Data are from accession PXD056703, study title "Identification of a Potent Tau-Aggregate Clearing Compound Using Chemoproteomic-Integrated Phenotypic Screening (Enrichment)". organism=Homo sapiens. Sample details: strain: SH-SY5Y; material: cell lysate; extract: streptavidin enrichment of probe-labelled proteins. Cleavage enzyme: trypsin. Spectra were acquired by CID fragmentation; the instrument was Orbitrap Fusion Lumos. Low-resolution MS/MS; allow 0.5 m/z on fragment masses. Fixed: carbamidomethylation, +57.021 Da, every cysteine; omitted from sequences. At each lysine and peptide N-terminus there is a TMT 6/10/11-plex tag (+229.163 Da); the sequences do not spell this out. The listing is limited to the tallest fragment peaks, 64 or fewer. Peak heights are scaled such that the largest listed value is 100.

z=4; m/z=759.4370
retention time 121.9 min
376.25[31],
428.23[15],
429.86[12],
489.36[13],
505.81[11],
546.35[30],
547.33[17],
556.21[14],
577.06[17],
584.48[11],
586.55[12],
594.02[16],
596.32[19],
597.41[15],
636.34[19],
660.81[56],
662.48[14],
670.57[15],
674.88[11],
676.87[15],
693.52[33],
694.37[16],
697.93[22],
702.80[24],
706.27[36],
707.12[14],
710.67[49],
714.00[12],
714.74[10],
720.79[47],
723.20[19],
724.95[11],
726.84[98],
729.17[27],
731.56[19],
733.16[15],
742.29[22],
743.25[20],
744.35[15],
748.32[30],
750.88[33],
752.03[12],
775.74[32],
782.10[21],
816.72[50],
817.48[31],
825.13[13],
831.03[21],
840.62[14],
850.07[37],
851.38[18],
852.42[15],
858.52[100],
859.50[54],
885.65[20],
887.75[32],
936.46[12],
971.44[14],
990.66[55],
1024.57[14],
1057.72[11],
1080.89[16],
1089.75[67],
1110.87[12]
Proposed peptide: VVPAYVPTPIHPIFGGATHSAFGLK
Certainty: 99%
Formula: C140[13C]8H226N32[15N]2O34
Calculated monoisotopic mass: 3033.7210 Da
Precursor error: -0.7 ppm
Explained intensity: 27%
Bond coverage: 11 of 24
Peaks accounted for: y(1) +K 376.25 | y(2) +L 489.36 | y(3) +G 546.35 | y(4) +F 693.52 | y(6) +SA 851.38 | y(14)++ 816.72 | b(2) +VV 428.23 | b(4) +PA 596.32 | b(6) +YV 858.52 | b(12)++ 750.88 | b(18)++ 1024.57 | y(4) isotope 694.37 | b(6) isotope 859.50